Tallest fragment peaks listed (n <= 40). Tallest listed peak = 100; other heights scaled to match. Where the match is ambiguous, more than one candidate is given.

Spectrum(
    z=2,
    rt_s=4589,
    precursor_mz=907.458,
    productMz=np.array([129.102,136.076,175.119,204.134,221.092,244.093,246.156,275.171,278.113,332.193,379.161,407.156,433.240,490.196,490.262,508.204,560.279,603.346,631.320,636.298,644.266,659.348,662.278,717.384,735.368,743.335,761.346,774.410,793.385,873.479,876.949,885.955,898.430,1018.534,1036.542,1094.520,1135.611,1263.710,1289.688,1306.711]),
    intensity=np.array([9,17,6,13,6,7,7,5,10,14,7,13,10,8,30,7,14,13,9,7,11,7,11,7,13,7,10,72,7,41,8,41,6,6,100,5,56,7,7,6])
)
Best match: YGGETK(+43.01)VYVGNLGTGAGK (strong)
Matched intensity: 76%; Neutral mass: 1812.901 Da; Order not shown by the fragments: Y1-G2, G17-K18
Ions assigned: y11 at 1036.542; y9 at 774.410; y12 at 1135.611; y10 at 873.479; y6 at 490.262; imm Y at 136.076; y4 at 332.193; y7 at 603.346; b4 at 407.156; y2 at 204.134; b6-17 at 662.278; y5 at 433.240; b3 at 278.113; b7-17 at 761.346; y1-18 at 129.102; b5-18 at 490.196; y8 at 717.384; a4 at 379.161; b5 at 508.204; y13-17 at 1289.688; internal GGE at 244.093; b2 at 221.092; y11-18 at 1018.534; y13 at 1306.711; y3 at 275.171

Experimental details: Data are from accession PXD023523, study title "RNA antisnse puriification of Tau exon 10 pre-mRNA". Sample: Homo sapiens. The sample: strain: SH-SY5Y; material: cells; genotype: stably expressing Tau minigene; treatment: GAPDH mRNA probe pull-down (control); extract: RNA antisense purification after UV crosslinking. Proteolytic enzyme: trypsin. Fragmentation was carried out by HCD, with Q Exactive HF as the instrument.